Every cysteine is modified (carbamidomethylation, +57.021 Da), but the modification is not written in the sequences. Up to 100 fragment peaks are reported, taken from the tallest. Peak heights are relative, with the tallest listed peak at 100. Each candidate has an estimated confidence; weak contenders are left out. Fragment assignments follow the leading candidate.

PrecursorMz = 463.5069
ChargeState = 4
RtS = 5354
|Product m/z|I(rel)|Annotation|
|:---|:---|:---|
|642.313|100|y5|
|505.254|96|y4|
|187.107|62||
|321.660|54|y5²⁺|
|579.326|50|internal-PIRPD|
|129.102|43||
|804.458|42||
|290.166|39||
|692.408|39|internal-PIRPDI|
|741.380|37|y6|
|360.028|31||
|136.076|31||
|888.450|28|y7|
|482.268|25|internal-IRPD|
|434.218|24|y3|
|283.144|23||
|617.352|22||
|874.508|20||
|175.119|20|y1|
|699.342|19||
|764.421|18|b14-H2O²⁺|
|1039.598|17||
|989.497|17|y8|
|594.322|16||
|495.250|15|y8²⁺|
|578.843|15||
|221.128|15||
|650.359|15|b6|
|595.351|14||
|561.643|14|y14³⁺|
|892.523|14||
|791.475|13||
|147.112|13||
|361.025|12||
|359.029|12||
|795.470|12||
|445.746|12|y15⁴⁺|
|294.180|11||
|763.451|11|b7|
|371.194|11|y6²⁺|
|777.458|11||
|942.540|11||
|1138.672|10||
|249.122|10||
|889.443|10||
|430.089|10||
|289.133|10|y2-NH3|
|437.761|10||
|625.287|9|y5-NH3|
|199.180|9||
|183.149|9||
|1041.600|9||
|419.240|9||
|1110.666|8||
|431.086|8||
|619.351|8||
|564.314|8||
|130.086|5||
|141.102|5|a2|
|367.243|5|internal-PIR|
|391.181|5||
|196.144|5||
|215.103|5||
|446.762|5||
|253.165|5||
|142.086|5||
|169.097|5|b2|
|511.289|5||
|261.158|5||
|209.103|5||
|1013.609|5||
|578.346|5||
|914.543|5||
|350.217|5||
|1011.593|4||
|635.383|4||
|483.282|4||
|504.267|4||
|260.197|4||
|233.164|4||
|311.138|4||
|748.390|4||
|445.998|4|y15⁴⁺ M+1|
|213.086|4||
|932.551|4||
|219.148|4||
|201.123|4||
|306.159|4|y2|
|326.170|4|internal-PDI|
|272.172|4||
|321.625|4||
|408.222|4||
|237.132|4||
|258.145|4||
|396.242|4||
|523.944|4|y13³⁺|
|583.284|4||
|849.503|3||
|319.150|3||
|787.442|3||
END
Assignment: APIRPDIVTFVHAQMR [99%]
Chemical formula: C83H135N25O21S
Mass error: -0.0 ppm
Backbone bonds with an ion: 13 of 15
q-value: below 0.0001
Precursor neutral mass: 1849.998 Da
Stretches of unproven order: R4-D6

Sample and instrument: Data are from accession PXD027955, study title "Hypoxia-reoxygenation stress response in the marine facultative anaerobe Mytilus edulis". This sample is of Mytilus edulis origin. Recorded for this sample: material: digestive gland mitochondria; extract: phosphoprotein enrichment; treatment: hypoxia-reoxygenation (10 min anoxia, 15 min reoxygenation). The protein sample was treated with trypsin for digestion. Instrument | Q Exactive.